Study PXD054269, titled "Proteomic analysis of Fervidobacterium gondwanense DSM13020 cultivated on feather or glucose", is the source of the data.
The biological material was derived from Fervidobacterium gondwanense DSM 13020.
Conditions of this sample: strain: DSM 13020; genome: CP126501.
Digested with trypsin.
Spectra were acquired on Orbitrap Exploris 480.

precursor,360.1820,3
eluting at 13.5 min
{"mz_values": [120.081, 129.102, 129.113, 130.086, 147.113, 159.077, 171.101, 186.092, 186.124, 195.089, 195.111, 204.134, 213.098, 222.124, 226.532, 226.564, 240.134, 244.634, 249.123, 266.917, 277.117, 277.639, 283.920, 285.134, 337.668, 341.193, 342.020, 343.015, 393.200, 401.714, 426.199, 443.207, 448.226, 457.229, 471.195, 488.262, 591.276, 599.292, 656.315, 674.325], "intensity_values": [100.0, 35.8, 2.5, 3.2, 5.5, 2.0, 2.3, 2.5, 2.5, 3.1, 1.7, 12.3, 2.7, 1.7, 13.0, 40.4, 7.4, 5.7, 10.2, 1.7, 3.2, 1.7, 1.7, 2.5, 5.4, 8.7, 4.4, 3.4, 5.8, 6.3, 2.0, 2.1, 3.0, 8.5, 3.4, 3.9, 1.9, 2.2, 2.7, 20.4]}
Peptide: FEKGEFHGK [firm]
Formula: C50H71N13O14
Calculated monoisotopic mass: 1077.5243 Da
Explained intensity: 73%
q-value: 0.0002
Organism: Fervidobacterium gondwanense
Neutral mass: 1077.524 Da
Residues the ladder does not order: F1-E2, G4-E5
Labelled peaks:
  120.081 F immonium
  129.102 y1-18
  130.086 y1-17
  147.113 y1
  171.101 y3^2
  186.124 y2-18
  195.089 int HG
  204.134 y2
  244.634 y4^2
  249.123 a2
  277.117 b2
  285.134 int FH
  337.668 y6^2
  341.193 y3
  393.200 y7-17^2
  401.714 y7^2
  457.229 y8-18^2
  471.195 int GEFH
  488.262 y4
  591.276 b5
  599.292 y5-18
  656.315 y6-18
  674.325 y6